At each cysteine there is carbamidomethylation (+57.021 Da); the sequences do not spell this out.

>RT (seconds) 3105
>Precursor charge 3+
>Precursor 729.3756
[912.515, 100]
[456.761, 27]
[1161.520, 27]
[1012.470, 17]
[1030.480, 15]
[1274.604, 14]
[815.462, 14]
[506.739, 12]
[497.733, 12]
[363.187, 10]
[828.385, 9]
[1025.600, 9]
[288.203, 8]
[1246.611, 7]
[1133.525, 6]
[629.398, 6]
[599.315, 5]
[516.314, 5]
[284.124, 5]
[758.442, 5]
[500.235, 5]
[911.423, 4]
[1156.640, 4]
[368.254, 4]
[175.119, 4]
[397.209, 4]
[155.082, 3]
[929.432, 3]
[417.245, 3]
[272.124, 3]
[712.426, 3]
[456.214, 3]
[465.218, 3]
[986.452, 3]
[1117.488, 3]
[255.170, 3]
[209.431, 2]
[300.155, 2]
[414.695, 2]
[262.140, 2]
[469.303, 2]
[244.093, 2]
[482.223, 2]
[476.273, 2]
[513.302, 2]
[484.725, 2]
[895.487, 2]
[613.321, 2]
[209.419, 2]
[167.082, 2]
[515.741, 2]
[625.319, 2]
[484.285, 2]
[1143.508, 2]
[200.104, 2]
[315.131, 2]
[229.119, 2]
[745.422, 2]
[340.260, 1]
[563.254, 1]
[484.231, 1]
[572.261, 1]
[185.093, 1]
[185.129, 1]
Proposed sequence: VRIDDGGDTTMLPGELVELR
Conf.: 0.99
Runners-up: none found
Elemental formula: C92H156N26O33S | Calculated mass: 2185.1049 Da | Error: +0.0 ppm | Intensity explained: 82% | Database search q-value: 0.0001 | Protein match: DNA-directed RNA polymerase subunit beta' (rpoC2, P73334) | Location: 1124-1143 | Species: Synechocystis sp. | Neutral mass: 2185.105 Da
Peaks accounted for: 912.52 [y8], 456.76 [y8^2], 1161.52 [b11], 1012.47 [b10-H2O], 1030.48 [b10], 1274.60 [b12], 815.46 [y7], 506.74 [b10-H2O^2], 828.39 [b8], 1025.60 [y9], 288.20 [y2], 1246.61 [a12], 1133.53 [a11], 629.40 [y5], 599.32 [b5], 516.31 [y4], 284.12 [internal PGE], 758.44 [y6], 911.42 [b9-H2O], 1156.64 [y10], 175.12 [y1], 397.21 [internal LPGE], 155.08 [internal PG], 929.43 [b9], 417.25 [y3], 456.21 [b9-H2O^2], 465.22 [b9^2], 300.16 [internal GEL], 414.70 [b8^2], 513.30 [y9^2], 895.49 [y8-NH3], 515.74 [b10^2], 625.32 [internal PGELVE], 484.29 [b4], 1143.51 [b11-H2O], 229.12 [internal ID], 572.26 [b11-H2O^2]

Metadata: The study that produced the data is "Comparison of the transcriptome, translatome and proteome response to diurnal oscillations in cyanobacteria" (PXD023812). Material from Synechocystis sp. PCC 6803 substr. GT-I was analysed. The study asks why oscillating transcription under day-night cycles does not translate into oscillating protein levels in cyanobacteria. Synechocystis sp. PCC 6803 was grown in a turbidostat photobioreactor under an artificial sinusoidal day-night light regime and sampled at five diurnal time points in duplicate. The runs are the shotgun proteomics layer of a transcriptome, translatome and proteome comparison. Sample details: strain: PCC 6803 substrain GT-I; material: cells; medium: BG-11; setting: turbidostat photobioreactor, artificial day-night light regime, 7% CO2. Enzymatic digestion was performed using trypsin. Tandem mass spectra were obtained on Q Exactive HF by means of HCD fragmentation.